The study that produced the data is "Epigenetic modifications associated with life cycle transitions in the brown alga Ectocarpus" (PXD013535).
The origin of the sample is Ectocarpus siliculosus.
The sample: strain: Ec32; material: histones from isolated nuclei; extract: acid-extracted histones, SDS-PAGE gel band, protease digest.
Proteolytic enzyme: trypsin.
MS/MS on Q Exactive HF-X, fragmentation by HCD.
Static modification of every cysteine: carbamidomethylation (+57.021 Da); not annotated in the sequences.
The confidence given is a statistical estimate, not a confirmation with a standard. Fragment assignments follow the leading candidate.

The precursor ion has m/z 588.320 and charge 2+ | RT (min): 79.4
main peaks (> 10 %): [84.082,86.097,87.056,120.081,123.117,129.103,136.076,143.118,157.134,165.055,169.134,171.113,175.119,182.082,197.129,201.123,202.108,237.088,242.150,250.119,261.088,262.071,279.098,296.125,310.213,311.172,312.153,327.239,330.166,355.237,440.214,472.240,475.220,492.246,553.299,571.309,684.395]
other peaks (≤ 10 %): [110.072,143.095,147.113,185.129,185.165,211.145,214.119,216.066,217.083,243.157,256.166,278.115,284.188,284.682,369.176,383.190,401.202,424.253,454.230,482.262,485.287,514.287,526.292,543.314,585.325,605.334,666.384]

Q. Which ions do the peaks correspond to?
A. 86.097 (immonium L/I) | 87.056 (immonium N) | 136.076 (immonium Y) | 143.118 (a2) | 157.134 (int(AL-CO)) | 169.134 (int(PV-CO)) | 171.113 (b2) | 182.082 (y1) | 185.129 (int(AL)) | 197.129 (int(PV)) | 201.123 (int(LS)) | 211.145 (int(LP)) | 214.119 (int(VN)) | 217.083 (int(SE)) | 242.150 (b3) | 256.166 (int(AAL)) | 278.115 (y2-H2O) | 279.098 (y2-NH3) | 296.125 (y2) | 310.213 (int(LPV)) | 311.172 (int(PVN)) | 327.239 (a4) | 330.166 (int(LSE)) | 355.237 (b4) | 401.202 (int(ALSE)) | 424.253 (b5-H2O) | 475.220 (y4-NH3) | 492.246 (y4) | 543.314 (a6) | 553.299 (b6-H2O) | 571.309 (b6) | 605.334 (y5) | 666.384 (b7-H2O) | 684.395 (b7)

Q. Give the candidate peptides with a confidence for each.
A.
1. VAALSELPVNY, near certain, 99%

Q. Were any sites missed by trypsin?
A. Zero missed sites.